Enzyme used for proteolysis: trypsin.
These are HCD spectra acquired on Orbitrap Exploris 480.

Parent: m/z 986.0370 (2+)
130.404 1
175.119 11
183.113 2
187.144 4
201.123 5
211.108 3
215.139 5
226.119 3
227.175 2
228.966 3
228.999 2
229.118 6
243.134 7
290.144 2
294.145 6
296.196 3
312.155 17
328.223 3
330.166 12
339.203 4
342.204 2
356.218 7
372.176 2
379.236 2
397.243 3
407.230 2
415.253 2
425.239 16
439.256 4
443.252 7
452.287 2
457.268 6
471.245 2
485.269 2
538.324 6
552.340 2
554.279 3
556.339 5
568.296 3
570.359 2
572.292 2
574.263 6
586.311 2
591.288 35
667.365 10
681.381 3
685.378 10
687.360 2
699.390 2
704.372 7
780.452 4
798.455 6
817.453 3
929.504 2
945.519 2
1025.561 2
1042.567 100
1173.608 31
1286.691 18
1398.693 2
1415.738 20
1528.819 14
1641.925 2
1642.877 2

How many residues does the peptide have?
17 residues in total.

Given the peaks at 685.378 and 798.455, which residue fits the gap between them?
The step is 113.077; leucine or isoleucine (L/I) has residue mass 113.084 and matches it.

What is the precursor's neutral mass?
1970.059 Da; that is (m/z − 1.00728) times 2.

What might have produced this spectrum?
EVTILELMPQLLPGFDR (confidence 99%)

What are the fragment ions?
- 175.119: y1
- 187.144: internal TI-CO
- 201.123: a2
- 211.108: b2-H2O
- 215.139: internal TI
- 226.119: internal PQ
- 227.175: internal IL
- 229.118: b2
- 243.134: internal LE
- 290.144: y2
- 312.155: b3-H2O
- 328.223: internal TIL
- 330.166: b3
- 339.203: internal PQL
- 356.218: internal ILE
- 415.253: a4
- 425.239: b4-H2O
- 443.252: b4
- 452.287: internal PQLL
- 457.268: internal TILE
- 538.324: b5-H2O
- 556.339: b5
- 574.263: y5-NH3
- 591.288: y5
- 667.365: b6-H2O
- 685.378: b6
- 704.372: y6
- 780.452: b7-H2O
- 798.455: b7
- 817.453: y7
- 929.504: b8
- 945.519: y8
- 1042.567: y9
- 1173.608: y10
- 1286.691: y11
- 1398.693: y12-NH3
- 1415.738: y12
- 1528.819: y13

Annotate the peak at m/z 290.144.
The signal at m/z 290.144 is annotated y2: the last 2 residues (DR), charge 1+.

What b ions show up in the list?
b2, b3, b4, b5, b6, b7 and b8.